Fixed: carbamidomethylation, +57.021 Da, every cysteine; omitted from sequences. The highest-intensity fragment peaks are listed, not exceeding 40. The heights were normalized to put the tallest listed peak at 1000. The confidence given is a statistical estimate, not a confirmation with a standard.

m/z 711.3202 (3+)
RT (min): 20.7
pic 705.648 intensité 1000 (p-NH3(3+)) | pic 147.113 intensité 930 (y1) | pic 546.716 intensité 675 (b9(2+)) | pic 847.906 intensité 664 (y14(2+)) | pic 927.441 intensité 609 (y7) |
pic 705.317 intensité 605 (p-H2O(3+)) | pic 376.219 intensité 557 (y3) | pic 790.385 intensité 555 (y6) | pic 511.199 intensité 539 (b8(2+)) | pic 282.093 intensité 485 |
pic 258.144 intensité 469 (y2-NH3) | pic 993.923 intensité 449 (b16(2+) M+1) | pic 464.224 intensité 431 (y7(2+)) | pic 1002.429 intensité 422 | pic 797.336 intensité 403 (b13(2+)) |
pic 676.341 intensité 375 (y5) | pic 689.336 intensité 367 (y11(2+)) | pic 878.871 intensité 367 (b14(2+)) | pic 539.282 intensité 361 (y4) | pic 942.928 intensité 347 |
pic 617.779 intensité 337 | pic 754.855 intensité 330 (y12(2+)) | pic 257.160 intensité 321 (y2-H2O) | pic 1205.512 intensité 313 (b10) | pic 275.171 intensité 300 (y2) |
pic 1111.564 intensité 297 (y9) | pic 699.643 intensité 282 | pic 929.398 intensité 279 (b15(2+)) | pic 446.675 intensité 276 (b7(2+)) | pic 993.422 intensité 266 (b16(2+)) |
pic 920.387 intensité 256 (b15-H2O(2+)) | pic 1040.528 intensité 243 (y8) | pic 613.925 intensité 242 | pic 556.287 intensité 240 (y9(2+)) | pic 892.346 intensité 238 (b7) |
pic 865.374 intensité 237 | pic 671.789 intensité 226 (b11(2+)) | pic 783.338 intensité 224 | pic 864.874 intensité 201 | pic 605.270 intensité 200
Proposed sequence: [Carbamyl]-FSCSVMHEALHNHYTQK, confident, 99%
Modified residues: carbamylation on the N-terminus
Mass error: +1.1 ppm
Explained intensity: 81%
Precursor neutral mass: 2130.939 Da

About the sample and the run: The sample was prepared from Homo sapiens. The sample: material: serum antibodies; clinical group: pemphigus; extract: desmoglein affinity column unbound fraction; method: LC-MS/MS, Q Exactive Plus. Fragmentation by HCD.